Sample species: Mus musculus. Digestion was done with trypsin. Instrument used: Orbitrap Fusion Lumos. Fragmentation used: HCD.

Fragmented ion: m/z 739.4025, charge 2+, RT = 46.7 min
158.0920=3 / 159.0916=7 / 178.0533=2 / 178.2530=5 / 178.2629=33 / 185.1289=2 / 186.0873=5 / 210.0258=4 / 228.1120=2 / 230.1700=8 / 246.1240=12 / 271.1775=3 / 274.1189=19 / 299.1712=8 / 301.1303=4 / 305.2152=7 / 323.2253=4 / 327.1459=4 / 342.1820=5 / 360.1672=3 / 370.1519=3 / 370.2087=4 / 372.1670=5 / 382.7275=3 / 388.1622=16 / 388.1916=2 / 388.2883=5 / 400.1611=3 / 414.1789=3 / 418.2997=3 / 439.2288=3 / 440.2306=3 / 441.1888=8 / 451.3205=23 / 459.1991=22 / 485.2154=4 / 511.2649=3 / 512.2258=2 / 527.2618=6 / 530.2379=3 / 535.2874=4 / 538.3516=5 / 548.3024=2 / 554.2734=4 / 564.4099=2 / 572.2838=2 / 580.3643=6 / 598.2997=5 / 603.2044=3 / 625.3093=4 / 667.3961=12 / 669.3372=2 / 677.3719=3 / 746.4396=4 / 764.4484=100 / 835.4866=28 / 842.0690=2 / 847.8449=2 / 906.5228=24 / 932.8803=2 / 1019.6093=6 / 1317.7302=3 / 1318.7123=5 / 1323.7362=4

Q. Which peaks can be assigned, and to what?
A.
451.3205  y1 +K(+304.21)
580.3643  y2 +E
667.3961  y3 +S
764.4484  y4 +P
835.4866  y5 +A
906.5228  y6 +A
1019.6093  y7 +L
274.1189  b2 +SW
388.1622  b3 +N
459.1991  b4 +A
572.2838  b5 +L
746.4396  y4-H2O
370.1519  b3-H2O
441.1888  b4-H2O
554.2734  b5-H2O
625.3093  b6-H2O
246.1240  a2
360.1672  a3
158.0920  int NA-CO
185.1289  int AL
186.0873  int NA
299.1712  int NAL
301.1303  int WN
370.2087  int NALA
372.1670  int WNA
159.0916  Imm-W
305.2152  tag ion

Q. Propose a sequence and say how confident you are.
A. SWNALAAPSEK(+304.21), confident